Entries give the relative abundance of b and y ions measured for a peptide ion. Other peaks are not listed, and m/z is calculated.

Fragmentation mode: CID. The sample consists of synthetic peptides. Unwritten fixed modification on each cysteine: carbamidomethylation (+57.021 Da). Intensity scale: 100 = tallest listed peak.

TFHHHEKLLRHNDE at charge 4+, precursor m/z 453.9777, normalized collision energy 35
714.361(5) <y11(2+)>
650.357(1) <b10(2+)>
645.831(6) <y10(2+)>
577.302(4) <y9(2+)>
572.307(3) <b9(2+)>
571.285(12) <y13(3+)>
555.950(71) <b13(3+)>
522.262(100) <y12(3+)>
517.608(9) <b12(3+)>
514.189(1) <y4>
512.780(3) <y8(2+)>
479.593(12) <b11(3+)>
476.576(18) <y11(3+)>
433.907(5) <b10(3+)>
430.890(13) <y10(3+)>
395.175(2) <b6(2+)>
392.191(11) <y6(2+)>
386.182(4) <b3>
381.873(3) <b9(3+)>
377.130(2) <y3>
330.654(1) <b5(2+)>
263.087(1) <y2>
249.123(5) <b2>
220.772(19) <b5(3+)>
148.060(4) <y1>

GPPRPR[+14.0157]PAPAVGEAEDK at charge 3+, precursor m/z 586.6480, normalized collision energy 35
1083.532(4) <y11>
915.442(3) <y9>
806.416(69) <b16(2+)>
748.902(100) <b15(2+)>
747.352(3) <y7>
684.381(16) <b14(2+)>
675.405(2) <b6>
648.862(46) <b13(2+)>
648.284(2) <y6>
555.830(7) <b11(2+)>
542.269(4) <y11(2+)>
506.296(5) <b10(2+)>
505.288(2) <b5>
470.777(2) <b9(2+)>
462.219(9) <y4>
458.225(4) <y9(2+)>
422.251(3) <b8(2+)>
408.235(2) <b4>
391.182(1) <y3>
374.180(2) <y7(2+)>
338.206(5) <b6(2+)>
262.140(15) <y2>

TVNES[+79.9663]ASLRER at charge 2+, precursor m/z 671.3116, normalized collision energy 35
1167.504(26) <b10>
1141.500(11) <y9>
1038.462(19) <b9>
1027.457(14) <y8>
898.414(30) <y7>
882.360(2) <b8>
769.276(2) <b7>
731.416(77) <y6>
682.244(1) <b6>
660.379(45) <y5>
620.788(4) <y10(2+)>
611.207(5) <b5>
584.256(24) <b10(2+)>
573.347(29) <y4>
571.253(100) <y9(2+)>
519.734(1) <b9(2+)>
514.232(53) <y8(2+)>
460.263(24) <y3>
449.711(10) <y7(2+)>
444.209(11) <b4>
366.212(24) <y6(2+)>
330.693(4) <y5(2+)>
315.166(8) <b3>
304.162(18) <y2>
201.123(3) <b2>

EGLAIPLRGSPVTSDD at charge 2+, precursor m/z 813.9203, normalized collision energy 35
1327.685(3) <y13>
1291.737(5) <b13>
1256.648(7) <y12>
1190.689(16) <b12>
1143.564(100) <y11>
1046.511(1) <y10>
994.568(19) <b10>
933.427(4) <y9>
907.536(2) <b9>
850.515(6) <b8>
777.326(6) <y8>
749.399(1) <y15(2+)>
747.402(12) <b15(2+)>
720.888(4) <y14(2+)>
720.305(8) <y7>
694.413(3) <b7>
689.888(5) <b14(2+)>
664.346(2) <y13(2+)>
646.372(5) <b13(2+)>
633.273(27) <y6>
628.828(4) <y12(2+)>
581.329(2) <b6>
572.286(5) <y11(2+)>
536.220(1) <y5>
484.277(22) <b5>
467.217(2) <y9(2+)>
437.151(9) <y4>
371.193(11) <b4>
336.104(3) <y3>
300.155(3) <b3>
249.072(2) <y2>

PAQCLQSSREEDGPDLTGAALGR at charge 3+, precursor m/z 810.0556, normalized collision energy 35
1458.628(5) <b13>
1401.606(6) <b12>
1286.579(5) <b11>
1271.623(3) <y13>
1166.053(10) <y22(2+)>
1157.537(5) <b10>
1142.580(16) <y12>
1130.535(38) <y21(2+)>
1127.524(1) <b22(2+)>
1099.013(3) <b21(2+)>
1066.505(59) <y20(2+)>
1042.471(7) <b20(2+)>
1028.494(34) <b9>
1027.553(77) <y11>
1006.953(4) <b19(2+)>
986.490(27) <y19(2+)>
971.434(9) <b18(2+)>
970.532(18) <y10>
942.923(15) <b17(2+)>
929.948(34) <y18(2+)>
892.399(19) <b16(2+)>
873.479(13) <y9>
872.393(2) <b8>
865.919(45) <y17(2+)>
835.857(35) <b15(2+)>
822.403(5) <y16(2+)>
785.361(20) <b7>
778.887(31) <y15(2+)>
778.344(31) <b14(2+)>
758.452(45) <y8>
729.818(11) <b13(2+)>
701.307(100) <b12(2+)>
700.836(5) <y14(2+)>
698.329(14) <b6>
645.368(53) <y7>
643.793(9) <b11(2+)>
636.315(5) <y13(2+)>
579.272(5) <b10(2+)>
571.794(5) <y12(2+)>
570.270(6) <b5>
544.320(38) <y6>
514.280(9) <y11(2+)>
487.299(9) <y5>
485.769(8) <y10(2+)>
457.186(6) <b4>
416.262(8) <y4>
345.224(2) <y3>
297.156(7) <b3>
272.664(2) <y6(2+)>
244.153(2) <y5(2+)>

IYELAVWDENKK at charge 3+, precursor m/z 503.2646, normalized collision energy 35
819.400(1) <y6>
697.851(55) <y11(2+)>
616.320(100) <y10(2+)>
551.798(6) <y9(2+)>
410.203(1) <y6(2+)>
406.197(2) <b3>
277.155(7) <b2>

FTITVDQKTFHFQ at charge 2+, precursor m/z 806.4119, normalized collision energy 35
1465.747(5) <b12>
1363.700(3) <y11>
1318.679(16) <b11>
1250.616(20) <y10>
1181.620(14) <b10>
1149.569(20) <y9>
1050.500(53) <y8>
1034.552(13) <b9>
935.473(27) <y7>
933.504(7) <b8>
733.377(100) <b12(2+)>
732.878(12) <y12(2+)>
682.354(35) <y11(2+)>
679.320(26) <y5>
677.350(19) <b6>
659.843(33) <b11(2+)>
625.812(19) <y10(2+)>
591.314(2) <b10(2+)>
578.272(11) <y4>
575.288(6) <y9(2+)>
562.324(6) <b5>
525.754(2) <y8(2+)>
517.779(2) <b9(2+)>
463.255(5) <b4>
431.204(20) <y3>
362.207(1) <b3>
294.145(11) <y2>
249.123(2) <b2>

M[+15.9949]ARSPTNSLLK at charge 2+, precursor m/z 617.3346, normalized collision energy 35
1087.556(73) <b10>
974.472(100) <b9>
861.388(27) <b8>
859.488(18) <y8>
774.356(18) <b7>
772.456(9) <y7>
675.404(18) <y6>
544.282(18) <b10(2+)>
487.740(36) <b9(2+)>
460.313(18) <y4>
431.198(45) <b8(2+)>
373.281(9) <y3>
260.197(36) <y2>

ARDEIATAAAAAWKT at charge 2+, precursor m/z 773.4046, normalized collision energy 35
1318.664(2) <y13>
1298.649(67) <b13>
1203.637(3) <y12>
1112.569(100) <b12>
1074.594(4) <y11>
1041.532(29) <b11>
970.495(18) <b10>
961.510(4) <y10>
899.458(17) <b9>
890.473(4) <y9>
828.421(14) <b8>
789.425(2) <y8>
757.384(6) <b7>
718.388(6) <y7>
713.875(13) <b14(2+)>
656.336(11) <b6>
649.828(13) <b13(2+)>
647.351(7) <y6>
585.299(6) <b5>
576.314(6) <y5>
556.788(5) <b12(2+)>
521.270(9) <b11(2+)>
505.277(4) <y4>
485.751(12) <b10(2+)>
472.215(7) <b4>
450.233(6) <b9(2+)>
434.240(7) <y3>
414.714(2) <b8(2+)>
343.172(4) <b3>
248.160(4) <y2>